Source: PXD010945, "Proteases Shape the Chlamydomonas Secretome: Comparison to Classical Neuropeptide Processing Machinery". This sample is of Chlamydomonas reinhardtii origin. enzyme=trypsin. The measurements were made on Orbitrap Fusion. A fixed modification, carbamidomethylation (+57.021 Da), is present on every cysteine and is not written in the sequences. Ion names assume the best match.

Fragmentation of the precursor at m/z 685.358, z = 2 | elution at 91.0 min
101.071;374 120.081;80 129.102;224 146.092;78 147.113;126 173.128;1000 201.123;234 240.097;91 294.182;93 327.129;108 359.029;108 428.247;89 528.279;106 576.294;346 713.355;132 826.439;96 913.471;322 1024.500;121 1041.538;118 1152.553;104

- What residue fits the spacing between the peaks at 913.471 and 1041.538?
  The separation is 128.067, consistent with glutamine (Q) at residue mass 128.059.

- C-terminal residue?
  Lysine (K).

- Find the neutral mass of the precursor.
  First m/z − 1.00728, then × 2: 1368.701 Da.

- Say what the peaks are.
  - y(1) +K, 147.113
- y(2) +F, 294.182
- y(4) +SF, 528.279
- y(6) +NA, 713.355
- y(7) +L, 826.439
- y(8) +S, 913.471
- y(9) +Q, 1041.538
- b(2) +TV, 201.123
- y(1)-H2O, 129.102
- y(9)-NH3, 1024.500
- y(10)-NH3, 1152.553
- y(10)-H2O++, 576.294
- a(2), 173.128
- Q immonium, 101.071
- F immonium, 120.081

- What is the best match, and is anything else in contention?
  TVQQSLNASFFK
Confidence: confident, 99%

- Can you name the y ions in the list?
  y1, y2, y4, y6, y7, y8 and y9.

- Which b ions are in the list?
  b2.